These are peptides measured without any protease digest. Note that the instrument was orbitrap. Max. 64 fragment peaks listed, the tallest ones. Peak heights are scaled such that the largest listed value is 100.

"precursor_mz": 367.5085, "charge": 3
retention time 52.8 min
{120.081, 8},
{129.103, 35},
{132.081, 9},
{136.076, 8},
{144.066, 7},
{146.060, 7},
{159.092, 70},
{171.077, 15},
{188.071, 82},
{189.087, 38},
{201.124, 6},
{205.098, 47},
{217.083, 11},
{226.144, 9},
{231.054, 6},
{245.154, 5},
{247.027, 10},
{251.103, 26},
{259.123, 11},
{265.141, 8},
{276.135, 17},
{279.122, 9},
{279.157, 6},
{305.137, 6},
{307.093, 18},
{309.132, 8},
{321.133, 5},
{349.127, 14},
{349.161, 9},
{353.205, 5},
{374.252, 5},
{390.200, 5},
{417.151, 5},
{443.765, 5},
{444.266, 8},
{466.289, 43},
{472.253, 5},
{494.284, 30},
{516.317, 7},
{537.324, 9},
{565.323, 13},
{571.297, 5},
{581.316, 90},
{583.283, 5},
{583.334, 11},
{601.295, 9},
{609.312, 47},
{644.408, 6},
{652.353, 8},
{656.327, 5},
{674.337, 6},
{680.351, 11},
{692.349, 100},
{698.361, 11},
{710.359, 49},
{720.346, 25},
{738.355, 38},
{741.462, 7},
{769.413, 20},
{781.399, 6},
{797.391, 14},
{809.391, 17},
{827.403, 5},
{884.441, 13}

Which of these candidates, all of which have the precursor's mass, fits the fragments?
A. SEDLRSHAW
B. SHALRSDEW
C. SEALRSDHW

Final answer: A, SEDLRSHAW.

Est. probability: 0.99
Assignments: {"205.098": "y(1) +W", "276.135": "y(2) +A", "656.327": "y(5) +RSH", "769.413": "y(6) +L", "884.441": "y(7) +D", "217.083": "b(2) +SE", "601.295": "b(5) +DLR", "583.283": "b(5)-H2O", "189.087": "a(2)", "472.253": "internal DLRS", "494.284": "internal LRSH", "159.092": "Imm-W"}